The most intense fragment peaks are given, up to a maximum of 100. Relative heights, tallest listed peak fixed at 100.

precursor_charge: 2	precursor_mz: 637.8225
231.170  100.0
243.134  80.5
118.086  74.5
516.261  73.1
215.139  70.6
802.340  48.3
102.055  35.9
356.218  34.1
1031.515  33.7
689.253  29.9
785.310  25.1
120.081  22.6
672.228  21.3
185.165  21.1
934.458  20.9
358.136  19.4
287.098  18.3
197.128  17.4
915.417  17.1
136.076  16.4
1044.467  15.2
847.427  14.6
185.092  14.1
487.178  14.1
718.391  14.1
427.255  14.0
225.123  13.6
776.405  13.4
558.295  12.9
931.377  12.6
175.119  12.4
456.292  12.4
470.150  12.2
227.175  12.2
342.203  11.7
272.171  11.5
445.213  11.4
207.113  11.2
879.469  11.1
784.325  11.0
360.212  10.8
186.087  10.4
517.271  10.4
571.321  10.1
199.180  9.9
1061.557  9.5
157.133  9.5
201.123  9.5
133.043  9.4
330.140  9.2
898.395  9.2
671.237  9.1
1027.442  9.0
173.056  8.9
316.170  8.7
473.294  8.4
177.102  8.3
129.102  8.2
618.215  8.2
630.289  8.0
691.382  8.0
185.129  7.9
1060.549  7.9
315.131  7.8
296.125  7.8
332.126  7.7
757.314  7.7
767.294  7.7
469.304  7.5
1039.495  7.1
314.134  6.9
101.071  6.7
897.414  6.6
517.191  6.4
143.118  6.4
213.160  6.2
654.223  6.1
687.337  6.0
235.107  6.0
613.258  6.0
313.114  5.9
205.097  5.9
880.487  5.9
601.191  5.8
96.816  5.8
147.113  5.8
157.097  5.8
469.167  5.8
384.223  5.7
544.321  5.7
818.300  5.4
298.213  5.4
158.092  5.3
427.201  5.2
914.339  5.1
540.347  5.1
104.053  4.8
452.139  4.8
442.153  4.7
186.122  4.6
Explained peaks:
| m/z | ion |
|---|---|
| 102.055 | imm(E) |
| 104.053 | imm(M) |
| 118.086 | y1 |
| 173.056 | b2 |
| 213.160 | y2-H2O |
| 231.170 | y2 |
| 287.098 | b3 |
| 298.213 | int(AII) |
| 315.131 | int(NAE) |
| 316.170 | int(MAI) |
| 330.140 | a4 |
| 332.126 | int(AEM) |
| 342.203 | y3-H2O |
| 356.218 | int(IIE) |
| 358.136 | b4 |
| 360.212 | y3 |
| 427.255 | int(AIIE) |
| 445.213 | int(EMAI) |
| 469.167 | b5-H2O |
| 469.304 | int(IIEL) |
| 470.150 | b5-NH3 |
| 473.294 | y4 |
| 487.178 | b5 |
| 601.191 | b6-NH3 |
| 618.215 | b6 |
| 672.228 | b7-NH3 |
| 689.253 | b7 |
| 784.325 | b8-H2O |
| 785.310 | b8-NH3 |
| 802.340 | b8 |
| 897.414 | b9-H2O |
| 898.395 | b9-NH3 |
| 915.417 | b9 |
| 1027.442 | b10-NH3 |
| 1044.467 | b10 |
Top candidate: GDNAEMAIIELV
Probability correct: 90%
PTMs: none; Elemental formula: C54H91N13O20S; Share of listed intensity explained: 44%; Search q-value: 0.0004; Precursor neutral mass: 1273.630 Da; Residues whose order the peaks leave open: G1-D2

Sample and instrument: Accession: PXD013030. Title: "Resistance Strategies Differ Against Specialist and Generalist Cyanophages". The sample: organism: Synechococcus; treatment: cyanophage infection. Protease used: trypsin. Fragment spectra were generated by HCD and measured on Q Exactive.